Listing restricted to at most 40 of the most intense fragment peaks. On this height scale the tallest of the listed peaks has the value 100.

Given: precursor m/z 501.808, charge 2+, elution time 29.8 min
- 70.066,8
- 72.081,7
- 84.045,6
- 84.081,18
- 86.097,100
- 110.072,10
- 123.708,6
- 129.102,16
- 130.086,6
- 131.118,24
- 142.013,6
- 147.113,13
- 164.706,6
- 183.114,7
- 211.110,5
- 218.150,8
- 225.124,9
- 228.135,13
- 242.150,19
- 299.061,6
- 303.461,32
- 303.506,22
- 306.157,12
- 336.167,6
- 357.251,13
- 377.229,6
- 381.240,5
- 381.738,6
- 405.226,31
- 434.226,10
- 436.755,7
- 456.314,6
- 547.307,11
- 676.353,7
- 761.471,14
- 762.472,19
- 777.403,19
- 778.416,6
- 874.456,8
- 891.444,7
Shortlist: {"LQPAHVPIK": 0.98}
Mods: none; Molecular formula: C47H79N13O11; Calculated mass: 1001.6022 Da; Matched intensity: 58%; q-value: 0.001; Taxon: Drosophila melanogaster; Precursor neutral mass: 1001.601 Da
Peak identities: 70.07 (immonium P), 72.08 (immonium V), 84.05 (immonium Q-NH3), 84.08 (immonium K-NH3), 86.10 (immonium L/I), 110.07 (immonium H), 129.10 (y1-H2O+), 130.09 (y1-NH3+), 147.11 (y1+), 225.12 (b2-NH3+), 242.15 (b2+), 306.16 (int PAH), 357.25 (y3+), 381.24 (y7++), 405.23 (int PAHV), 436.76 (y8-NH3++), 456.31 (y4+), 547.31 (b5+), 761.47 (y7+)

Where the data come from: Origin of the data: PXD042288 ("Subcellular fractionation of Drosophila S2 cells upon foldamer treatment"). Source organism: Drosophila melanogaster. Protease: trypsin. For these measurements the instrument was Q Exactive HF and fragmentation was done by HCD.